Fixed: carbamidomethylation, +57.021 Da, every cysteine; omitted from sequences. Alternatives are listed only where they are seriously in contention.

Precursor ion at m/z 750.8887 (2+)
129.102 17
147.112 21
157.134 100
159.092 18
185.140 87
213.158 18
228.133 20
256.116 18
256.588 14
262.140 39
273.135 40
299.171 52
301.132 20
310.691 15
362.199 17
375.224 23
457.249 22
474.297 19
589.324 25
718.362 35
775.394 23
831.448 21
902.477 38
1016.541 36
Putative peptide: AINWNAIEDVIDK [very high, 99%]
Modifications: none | Calculated monoisotopic mass: 1499.7620 Da | Error: +0.6 ppm | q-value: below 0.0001 | Protein: Ribonucleoside-diphosphate reductase subunit beta (nrdF, A0A0H2UQ95) | Location: 7-19 | Observed mass: 1499.763 Da | Stretches of unproven order: A1-N3
Explained peaks:
129.102 17 y1-H2O
147.112 21 y1
157.134 100 a2
159.092 18 imm(W)
185.140 87 unknown
213.158 18 internal-VI
228.133 20 internal-IN
256.116 18 unknown
256.588 14 unknown
262.140 39 y2
273.135 40 internal-NW-CO
299.171 52 b3
301.132 20 internal-NW
310.691 15 unknown
362.199 17 unknown
375.224 23 y3
457.249 22 unknown
474.297 19 y4
589.324 25 y5
718.362 35 y6
775.394 23 unknown
831.448 21 y7
902.477 38 y8
1016.541 36 y9

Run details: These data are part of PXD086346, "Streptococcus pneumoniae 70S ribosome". Derived from Streptococcus pneumoniae TIGR4. Sample conditions: strain: TIGR4; material: purified 70S ribosome; extract: in-gel trypsin digest, three gel slices. Cleaved with trypsin. Tandem mass spectra were obtained on Q Exactive HF.